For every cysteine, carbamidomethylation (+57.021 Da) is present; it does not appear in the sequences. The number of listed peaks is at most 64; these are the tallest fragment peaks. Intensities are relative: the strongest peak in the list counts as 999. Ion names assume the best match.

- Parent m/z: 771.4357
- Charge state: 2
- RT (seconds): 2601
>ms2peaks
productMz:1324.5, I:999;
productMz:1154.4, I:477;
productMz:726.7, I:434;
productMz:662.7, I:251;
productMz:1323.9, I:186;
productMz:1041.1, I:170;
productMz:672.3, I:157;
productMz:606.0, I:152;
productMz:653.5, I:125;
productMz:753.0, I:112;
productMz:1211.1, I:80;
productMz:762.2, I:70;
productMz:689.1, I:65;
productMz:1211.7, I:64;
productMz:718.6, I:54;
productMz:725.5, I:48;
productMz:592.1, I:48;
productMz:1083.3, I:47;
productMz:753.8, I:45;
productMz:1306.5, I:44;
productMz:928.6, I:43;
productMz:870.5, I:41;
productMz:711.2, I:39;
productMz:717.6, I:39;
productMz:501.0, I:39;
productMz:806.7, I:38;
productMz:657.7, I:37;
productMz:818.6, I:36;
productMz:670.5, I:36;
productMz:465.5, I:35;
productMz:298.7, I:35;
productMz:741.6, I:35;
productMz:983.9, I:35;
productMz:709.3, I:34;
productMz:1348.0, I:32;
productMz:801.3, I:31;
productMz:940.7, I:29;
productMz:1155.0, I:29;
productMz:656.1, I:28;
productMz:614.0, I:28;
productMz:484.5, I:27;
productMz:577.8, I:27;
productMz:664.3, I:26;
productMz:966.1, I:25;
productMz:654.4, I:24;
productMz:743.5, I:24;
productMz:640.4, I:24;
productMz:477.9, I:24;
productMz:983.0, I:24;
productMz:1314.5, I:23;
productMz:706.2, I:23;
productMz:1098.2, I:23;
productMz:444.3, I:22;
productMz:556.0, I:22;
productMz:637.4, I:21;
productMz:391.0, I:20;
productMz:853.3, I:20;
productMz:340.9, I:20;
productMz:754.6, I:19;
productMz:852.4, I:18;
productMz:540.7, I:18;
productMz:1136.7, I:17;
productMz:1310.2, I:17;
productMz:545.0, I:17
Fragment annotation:
501.0  y5
870.5  y8 +KQI
664.3  y12 2+
672.3  b6
1041.1  b9 +KQI
1154.4  b10 +L
606.0  b11 2+ +G
1324.5  b12 +I
662.7  b12 2+
726.7  b13 2+ +Q
1306.5  b12-H2O
Potential peptides:
1. LTNDDIKQILGIQA (confidence 0.99)
Modified residues: none | Theoretical neutral mass: 1540.8461 Da | Explained intensity: 58% | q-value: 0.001 | Protein's organism: Trichococcus patagoniensis | Order not fixed by the main ion series: L1-T2, N3-I6, K7-I9

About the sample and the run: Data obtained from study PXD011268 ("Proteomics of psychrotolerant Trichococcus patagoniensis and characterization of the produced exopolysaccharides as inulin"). The sample was prepared from Trichococcus patagoniensis. Recorded for this sample: strain: DSM 18806T; material: cells; treatment: growth at 0 °C; extract: French press lysate, in-gel tryptic digest; fraction: gel slice a. enzyme=trypsin. Acquired on LTQ Orbitrap with CID. Expect fragment mass errors of up to 0.5 m/z.